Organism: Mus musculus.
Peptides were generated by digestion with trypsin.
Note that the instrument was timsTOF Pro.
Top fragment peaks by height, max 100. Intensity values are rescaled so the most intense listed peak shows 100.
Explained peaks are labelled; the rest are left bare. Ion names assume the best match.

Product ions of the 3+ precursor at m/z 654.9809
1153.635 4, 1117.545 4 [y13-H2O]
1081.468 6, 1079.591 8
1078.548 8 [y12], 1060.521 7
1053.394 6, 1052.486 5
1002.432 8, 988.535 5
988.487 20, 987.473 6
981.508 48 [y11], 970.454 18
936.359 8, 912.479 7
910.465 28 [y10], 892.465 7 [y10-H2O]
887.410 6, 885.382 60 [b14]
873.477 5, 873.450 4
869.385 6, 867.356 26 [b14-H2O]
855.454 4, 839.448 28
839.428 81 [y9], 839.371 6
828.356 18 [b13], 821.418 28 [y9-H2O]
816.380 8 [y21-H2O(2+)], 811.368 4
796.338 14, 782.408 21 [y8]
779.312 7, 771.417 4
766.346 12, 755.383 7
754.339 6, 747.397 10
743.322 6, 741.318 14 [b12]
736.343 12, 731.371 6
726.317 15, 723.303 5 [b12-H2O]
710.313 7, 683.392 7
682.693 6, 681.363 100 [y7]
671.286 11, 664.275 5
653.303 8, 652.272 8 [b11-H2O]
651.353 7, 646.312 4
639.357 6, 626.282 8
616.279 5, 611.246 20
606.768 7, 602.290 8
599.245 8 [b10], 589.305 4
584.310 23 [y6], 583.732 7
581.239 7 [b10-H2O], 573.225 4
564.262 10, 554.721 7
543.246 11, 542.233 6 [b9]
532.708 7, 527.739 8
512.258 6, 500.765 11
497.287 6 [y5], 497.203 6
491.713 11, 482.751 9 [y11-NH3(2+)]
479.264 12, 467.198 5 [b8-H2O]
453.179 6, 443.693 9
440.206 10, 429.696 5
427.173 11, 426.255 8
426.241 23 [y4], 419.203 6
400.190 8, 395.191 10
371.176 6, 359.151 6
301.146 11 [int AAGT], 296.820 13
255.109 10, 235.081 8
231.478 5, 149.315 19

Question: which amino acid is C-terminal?
R (arginine).

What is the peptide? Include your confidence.
AGGGAGGGGGAASGPAAGTPSAPGPR
Assignment confidence: 99%
Could also be: -

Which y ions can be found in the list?
y4, y5, y6, y7, y8, y9, y10, y11 and y12.

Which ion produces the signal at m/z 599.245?
The peak at m/z 599.245 is the ion b10, which here means the first 10 residues (AGGGAGGGGG), charge 1+.

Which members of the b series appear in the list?
b9, b10, b12, b13 and b14.

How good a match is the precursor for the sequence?
By calculation the m/z is 654.9841, which means an error of -4.8 ppm.